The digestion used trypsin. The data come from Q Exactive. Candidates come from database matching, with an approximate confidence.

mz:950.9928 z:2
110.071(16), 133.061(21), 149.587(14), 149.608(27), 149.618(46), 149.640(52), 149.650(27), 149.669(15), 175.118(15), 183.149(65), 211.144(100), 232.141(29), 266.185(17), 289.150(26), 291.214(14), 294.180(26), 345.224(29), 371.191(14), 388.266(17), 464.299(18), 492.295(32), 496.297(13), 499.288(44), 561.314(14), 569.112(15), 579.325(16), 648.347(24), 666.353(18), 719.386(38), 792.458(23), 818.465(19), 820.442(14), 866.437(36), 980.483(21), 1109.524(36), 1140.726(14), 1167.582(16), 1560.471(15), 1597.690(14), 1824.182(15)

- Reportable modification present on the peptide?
  Yes, it is modified: an iTRAQ 4-plex tag on the N-terminus.

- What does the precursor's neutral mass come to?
  In daltons, 1899.971, from (m/z − 1.00728) × 2.

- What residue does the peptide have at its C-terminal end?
  That is asparagine (N).

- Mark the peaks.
  133.061 y1, 289.150 y3, 499.288 y5, 792.458 y8, 232.141 b1, 345.224 b2, 492.295 b3, 579.325 b4, 666.353 b5, 866.437 b7, 980.483 b8, 1109.524 b9, 561.314 b4-H2O, 648.347 b5-H2O, 719.386 b6-H2O, 464.299 a3, 183.149 internal PL-CO, 211.144 internal PL, 294.180 internal PPV

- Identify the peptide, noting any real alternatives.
  (+144.10)-SLFSSAENEPPVPLVGN
Est. probability: 0.99

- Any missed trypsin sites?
  No site was missed.

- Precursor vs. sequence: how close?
  The error is +0.6 ppm, given a calculated m/z of 950.9923.

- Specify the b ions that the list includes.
  b1, b2, b3, b4, b5, b7, b8 and b9.